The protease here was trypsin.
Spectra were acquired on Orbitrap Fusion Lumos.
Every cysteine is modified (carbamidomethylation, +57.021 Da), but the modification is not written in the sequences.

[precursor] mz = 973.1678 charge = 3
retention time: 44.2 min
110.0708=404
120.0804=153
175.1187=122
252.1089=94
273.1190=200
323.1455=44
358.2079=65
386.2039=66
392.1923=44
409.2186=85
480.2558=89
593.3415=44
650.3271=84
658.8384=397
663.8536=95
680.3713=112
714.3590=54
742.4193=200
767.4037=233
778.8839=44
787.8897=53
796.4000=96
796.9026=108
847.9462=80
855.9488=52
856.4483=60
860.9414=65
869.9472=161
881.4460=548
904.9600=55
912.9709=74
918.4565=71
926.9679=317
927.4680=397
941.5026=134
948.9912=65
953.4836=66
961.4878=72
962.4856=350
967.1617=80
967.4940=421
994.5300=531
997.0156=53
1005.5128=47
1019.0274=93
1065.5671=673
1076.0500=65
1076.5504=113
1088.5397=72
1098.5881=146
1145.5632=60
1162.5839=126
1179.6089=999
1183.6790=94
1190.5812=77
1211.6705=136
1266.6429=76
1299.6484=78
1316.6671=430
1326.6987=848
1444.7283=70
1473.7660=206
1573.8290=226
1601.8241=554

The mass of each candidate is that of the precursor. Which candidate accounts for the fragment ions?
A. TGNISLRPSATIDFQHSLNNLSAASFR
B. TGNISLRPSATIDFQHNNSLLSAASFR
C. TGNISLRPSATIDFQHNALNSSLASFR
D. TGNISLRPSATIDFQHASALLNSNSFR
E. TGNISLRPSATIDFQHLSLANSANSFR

Best fit: C
Match counts for b and y ions: 20 for A, 22 for B, 30 for C, 20 for D and 20 for E.

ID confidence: 0.99
What each peak is: 1179.6089 y11; 1326.6987 b13; 1065.5671 y10; 1601.8241 b15; 881.4460 y8; 994.5300 y9; 1316.6671 y12; 967.4940 parent-NH3^3+; 110.0708 imm H; 927.4680 b17^2+ isotope; 658.8384 y12^2+; 962.4856 b18^2+; 926.9679 b17^2+; 767.4037 y7; 1573.8290 a15; 1473.7660 b14; 742.4193 b7; 273.1190 b3; 869.9472 b16^2+; 120.0804 imm F; 1098.5881 b11; 1211.6705 b12; 1162.5839 y11-NH3; 175.1187 y1; 1076.5504 b20^2+ isotope; 680.3713 y6; 796.9026 y14^2+ isotope; 796.4000 y14^2+; 663.8536 b13^2+; 1183.6790 a12; 252.1089 HN internal; 1019.0274 b19^2+; 480.2558 y4; 409.2186 y3; 650.3271 y12-NH3^2+; 967.1617 parent-H2O^3+; 1299.6484 y12-NH3; 1266.6429 y23^2+; 1088.5397 y20^2+; 918.4565 b17-NH3^2+; 1444.7283 y13; 953.4836 b18-H2O^2+; 386.2039 b4; 1076.0500 b20^2+; 358.2079 a4; 860.9414 b16-H2O^2+; 714.3590 y13-NH3^2+; 787.8897 y14-NH3^2+; 392.1923 y3-NH3; 593.3415 y5; 323.1455 HNA internal